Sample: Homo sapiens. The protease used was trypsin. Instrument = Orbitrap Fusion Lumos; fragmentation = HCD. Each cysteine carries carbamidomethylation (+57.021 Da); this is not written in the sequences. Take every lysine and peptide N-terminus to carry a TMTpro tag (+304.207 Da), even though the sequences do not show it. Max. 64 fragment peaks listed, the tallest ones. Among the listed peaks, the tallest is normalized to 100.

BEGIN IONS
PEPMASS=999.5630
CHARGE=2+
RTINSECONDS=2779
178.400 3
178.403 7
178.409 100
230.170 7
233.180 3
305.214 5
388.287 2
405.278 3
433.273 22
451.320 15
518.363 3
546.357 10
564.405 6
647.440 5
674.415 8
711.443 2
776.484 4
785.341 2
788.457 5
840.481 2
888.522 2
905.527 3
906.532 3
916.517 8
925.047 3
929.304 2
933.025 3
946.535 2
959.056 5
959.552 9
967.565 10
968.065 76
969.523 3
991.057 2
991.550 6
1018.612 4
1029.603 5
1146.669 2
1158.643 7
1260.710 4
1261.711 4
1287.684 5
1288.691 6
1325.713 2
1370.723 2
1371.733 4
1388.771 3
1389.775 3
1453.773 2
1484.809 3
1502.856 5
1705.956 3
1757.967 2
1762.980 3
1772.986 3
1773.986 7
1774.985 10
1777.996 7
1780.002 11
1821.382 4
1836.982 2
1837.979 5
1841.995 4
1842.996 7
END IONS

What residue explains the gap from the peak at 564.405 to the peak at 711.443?
Between the peaks lies a gap of 147.038, matching methionine (M) with oxidation, for which the residue mass is 147.035.

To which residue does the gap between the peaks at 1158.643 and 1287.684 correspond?
For a gap of 129.041, the match is glutamate (E), with residue mass 129.043.

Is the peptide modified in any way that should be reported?
Yes, record oxidation on M9.

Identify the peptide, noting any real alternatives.
#1 QIQNQLEEM(ox)LK (prob. 99%)

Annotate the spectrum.
305.214 -> whole tag, 405.278 -> a1, 433.273 -> b1, 451.320 -> y1, 518.363 -> a2, 546.357 -> b2, 564.405 -> y2, 647.440 -> y3-64, 674.415 -> b3, 711.443 -> y3, 776.484 -> y4-64, 788.457 -> b4, 840.481 -> y4, 888.522 -> a5, 905.527 -> y5-64, 906.532 -> y5-64 13C, 916.517 -> b5, 967.565 -> prec-64^2+, 969.523 -> y5, 991.057 -> prec-17^2+, 1018.612 -> y6-64, 1029.603 -> b6, 1146.669 -> y7-64, 1158.643 -> b7, 1260.710 -> y8-64, 1261.711 -> y8-64 13C, 1287.684 -> b8, 1288.691 -> b8 13C, 1370.723 -> b9-64, 1388.771 -> y9-64, 1389.775 -> y9-64 13C

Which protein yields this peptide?
BAR/IMD domain-containing adapter protein 2 (BAIAP2, Q9UQB8), residues 85 to 95.

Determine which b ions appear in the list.
b1, b2, b3, b4, b5, b6, b7 and b8.